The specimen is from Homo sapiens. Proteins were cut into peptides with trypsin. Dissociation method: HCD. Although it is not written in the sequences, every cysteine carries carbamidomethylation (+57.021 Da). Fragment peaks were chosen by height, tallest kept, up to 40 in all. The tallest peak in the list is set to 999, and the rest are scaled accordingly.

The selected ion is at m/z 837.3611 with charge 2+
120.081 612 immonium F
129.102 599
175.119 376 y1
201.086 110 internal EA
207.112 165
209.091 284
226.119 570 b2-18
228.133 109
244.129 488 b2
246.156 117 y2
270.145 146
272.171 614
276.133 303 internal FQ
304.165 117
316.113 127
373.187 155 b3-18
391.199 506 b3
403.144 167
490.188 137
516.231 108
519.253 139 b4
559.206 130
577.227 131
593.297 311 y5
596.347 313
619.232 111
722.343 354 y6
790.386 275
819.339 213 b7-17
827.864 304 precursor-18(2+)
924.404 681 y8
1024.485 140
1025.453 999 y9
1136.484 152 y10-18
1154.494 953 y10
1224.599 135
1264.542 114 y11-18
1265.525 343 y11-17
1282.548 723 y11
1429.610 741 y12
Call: DKFQETSDEFEAAR isolated at M+1 (high)
PTMs: none | Calculated monoisotopic mass: 1671.7376 Da | Explained intensity: 71% | Bonds covered: 9 of 13 | Protein match: Structural maintenance of chromosomes protein 1A (SMC1A, Q14683) | Neutral mass: 1672.708 Da (M+1 peak) | Residues whose order the peaks leave open: D1-K2, S7-D8, F10-A12